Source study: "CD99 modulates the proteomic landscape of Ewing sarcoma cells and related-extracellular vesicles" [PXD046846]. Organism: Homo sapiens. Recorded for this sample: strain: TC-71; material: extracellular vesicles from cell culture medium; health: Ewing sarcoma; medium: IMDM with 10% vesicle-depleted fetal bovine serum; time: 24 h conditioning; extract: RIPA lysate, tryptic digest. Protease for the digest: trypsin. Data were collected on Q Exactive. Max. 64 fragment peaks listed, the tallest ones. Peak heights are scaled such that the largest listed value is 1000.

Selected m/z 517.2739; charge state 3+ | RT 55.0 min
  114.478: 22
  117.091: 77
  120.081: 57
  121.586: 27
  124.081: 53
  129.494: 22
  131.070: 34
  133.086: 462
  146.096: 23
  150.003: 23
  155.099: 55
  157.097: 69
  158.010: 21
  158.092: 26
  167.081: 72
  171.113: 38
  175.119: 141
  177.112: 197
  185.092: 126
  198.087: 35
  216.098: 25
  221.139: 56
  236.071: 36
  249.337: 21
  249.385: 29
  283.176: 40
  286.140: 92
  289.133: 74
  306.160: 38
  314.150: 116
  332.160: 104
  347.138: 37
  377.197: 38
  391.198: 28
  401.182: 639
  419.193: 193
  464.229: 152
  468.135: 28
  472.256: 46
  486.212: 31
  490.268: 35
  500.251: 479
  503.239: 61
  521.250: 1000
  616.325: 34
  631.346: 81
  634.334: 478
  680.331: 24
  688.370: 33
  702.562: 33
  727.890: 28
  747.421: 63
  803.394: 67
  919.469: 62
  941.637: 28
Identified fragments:
ion	m/z
immonium F	120.081
a2	157.097
y1-NH3	158.092
b2-H2O	167.081
internal LG	171.113
y1	175.119
b2	185.092
internal GSA-H2O	198.087
internal GSA	216.098
internal LGD	286.140
y2-NH3	289.133
y2	306.160
b3-H2O	314.150
b3	332.160
internal GSAM	347.138
y3	377.197
a4	391.198
b4-H2O	401.182
b4	419.193
y4	464.229
b5-H2O	500.251
y5-H2O	503.239
y5	521.250
y6-H2O	616.325
b6	631.346
y6	634.334
b7	688.370
y7	747.421
b8	803.394
y9	919.469
Peptide call: (+26.02)-ASFSVLGDILGSAMR (very likely, 90%)
Precursor mass error: +1.8 ppm
Explained intensity: 75%
Cleavages seen: 12 of 14
Organism: Bos taurus
Measured neutral mass: 1548.800 Da
Order not fixed by the main ion series: A1-S2, V5-L6